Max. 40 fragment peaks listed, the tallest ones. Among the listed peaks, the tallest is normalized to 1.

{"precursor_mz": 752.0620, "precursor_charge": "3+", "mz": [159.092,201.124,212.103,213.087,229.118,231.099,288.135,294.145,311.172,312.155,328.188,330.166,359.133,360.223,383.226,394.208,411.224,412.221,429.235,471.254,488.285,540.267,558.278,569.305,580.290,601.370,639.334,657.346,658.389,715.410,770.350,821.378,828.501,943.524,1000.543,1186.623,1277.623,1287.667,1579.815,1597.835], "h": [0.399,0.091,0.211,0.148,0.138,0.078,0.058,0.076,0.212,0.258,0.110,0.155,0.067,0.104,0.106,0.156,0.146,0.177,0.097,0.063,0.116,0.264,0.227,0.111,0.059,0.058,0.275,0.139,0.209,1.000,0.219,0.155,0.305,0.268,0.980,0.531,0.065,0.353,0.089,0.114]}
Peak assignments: 159.092 -> imm. W, 201.124 -> TV internal, 212.103 -> PN internal, 213.087 -> b2-H2O, 229.118 -> VE internal, 231.099 -> b2, 288.135 -> TW internal, 311.172 -> VPN internal, 312.155 -> b3-H2O, 328.188 -> VVE internal, 330.166 -> b3, 359.133 -> WGD internal, 360.223 -> y3, 411.224 -> b4-H2O, 412.221 -> PNVT internal, 429.235 -> b4, 471.254 -> y4-NH3, 488.285 -> y4, 540.267 -> b5-H2O, 558.278 -> b5, 601.370 -> y5, 639.334 -> b6-H2O, 657.346 -> b6, 658.389 -> y6, 715.410 -> y7, 828.501 -> y8, 943.524 -> y9, 1000.543 -> y10, 1186.623 -> y11, 1287.667 -> y12, 1579.815 -> y15-H2O, 1597.835 -> y15
Top candidate: ETVVEVPNVTWGDIGGLQNVK, 99%
Elemental formula: C100H160N26O33; Calculated monoisotopic mass: 2253.1641 Da; Matched intensity: 89%; Bond coverage: 15 of 20; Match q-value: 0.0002; Order not shown by the fragments: E1-T2, P7-V9, N19-K21

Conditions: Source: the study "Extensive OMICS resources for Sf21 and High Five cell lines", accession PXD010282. The study covers Spodoptera frugiperda and Trichoplusia ni. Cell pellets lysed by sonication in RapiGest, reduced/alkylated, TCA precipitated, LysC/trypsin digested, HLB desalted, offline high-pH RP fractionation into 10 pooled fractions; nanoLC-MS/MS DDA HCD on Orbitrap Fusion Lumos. Conditions of this sample: strain: High Five; material: cells; extract: tryptic peptides, high pH reversed-phase prefractionated; method: MaxQuant Andromeda peak list, HCD FTMS. The protein sample was treated with trypsin for digestion. Fragment peaks have been charge-reduced to 1+ wherever their charge could be determined.